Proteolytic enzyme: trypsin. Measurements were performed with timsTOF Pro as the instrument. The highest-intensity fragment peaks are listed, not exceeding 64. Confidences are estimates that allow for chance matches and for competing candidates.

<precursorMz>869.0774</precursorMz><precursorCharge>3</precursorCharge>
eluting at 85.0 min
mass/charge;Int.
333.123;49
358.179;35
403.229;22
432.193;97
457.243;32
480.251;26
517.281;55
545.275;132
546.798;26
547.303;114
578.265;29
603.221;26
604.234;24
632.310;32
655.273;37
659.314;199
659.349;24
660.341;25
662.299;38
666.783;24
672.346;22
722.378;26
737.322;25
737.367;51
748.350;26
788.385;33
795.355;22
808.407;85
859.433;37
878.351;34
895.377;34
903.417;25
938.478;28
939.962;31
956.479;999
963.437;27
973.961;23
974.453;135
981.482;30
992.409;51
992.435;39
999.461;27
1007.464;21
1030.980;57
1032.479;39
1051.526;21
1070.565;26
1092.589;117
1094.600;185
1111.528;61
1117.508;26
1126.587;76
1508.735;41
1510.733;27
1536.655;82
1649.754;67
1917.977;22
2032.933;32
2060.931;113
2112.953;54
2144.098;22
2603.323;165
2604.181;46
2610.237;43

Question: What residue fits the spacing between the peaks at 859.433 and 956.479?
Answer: Observed difference: 97.046. Matching residue: proline (P). Residue mass: 97.053.

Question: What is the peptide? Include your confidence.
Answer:
1. GM(+15.99)QVINPM(+15.99)GWDAFGLPAENAAVER | 99%

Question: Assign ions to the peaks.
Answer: {"403.229": "y(3)", "659.349": "y(6)", "788.385": "y(7)", "859.433": "y(8)", "956.479": "y(9)", "1126.587": "y(11)", "973.961": "y(18)^2", "1030.980": "y(19)^2", "333.123": "b(3)", "432.193": "b(4)", "545.275": "b(5)", "659.314": "b(6)", "903.417": "b(8)", "1536.655": "b(14)", "1649.754": "b(15)", "2060.931": "b(19)", "457.243": "y(4)-NH3", "938.478": "y(9)-H2O", "517.281": "a(5)", "2032.933": "a(19)", "603.221": "PM(+15.99)GWD internal"}

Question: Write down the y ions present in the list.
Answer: y3, y6, y7, y8, y9, y11, y18 and y19.